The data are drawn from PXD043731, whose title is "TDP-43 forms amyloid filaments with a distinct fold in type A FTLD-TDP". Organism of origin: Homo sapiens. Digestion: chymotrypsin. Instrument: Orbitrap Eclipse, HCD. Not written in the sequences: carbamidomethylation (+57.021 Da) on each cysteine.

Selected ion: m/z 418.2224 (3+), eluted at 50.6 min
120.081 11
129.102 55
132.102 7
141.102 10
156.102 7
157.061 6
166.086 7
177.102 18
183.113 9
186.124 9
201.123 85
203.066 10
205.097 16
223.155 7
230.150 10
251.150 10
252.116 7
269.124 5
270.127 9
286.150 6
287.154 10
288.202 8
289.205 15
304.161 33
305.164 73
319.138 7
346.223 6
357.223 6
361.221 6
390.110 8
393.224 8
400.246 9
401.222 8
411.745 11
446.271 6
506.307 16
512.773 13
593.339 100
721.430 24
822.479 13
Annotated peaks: 166.086 [y1]; 393.224 [y3]; 506.307 [y4]; 593.339 [y5]; 721.430 [y6]; 361.221 [y6^2]; 822.479 [y7]; 411.745 [y7^2]; 512.773 [y9^2]; 201.123 [a2]; 203.066 [SD internal]; 230.150 [TK internal]; 357.223 [SIR internal]; 120.081 [F immonium]
Proposed peptide: DLSDTKSIRAF (99%)
Chemical formula: C54H89N15O19
Theoretical neutral mass: 1251.6459 Da
Precursor mass error: -0.4 ppm
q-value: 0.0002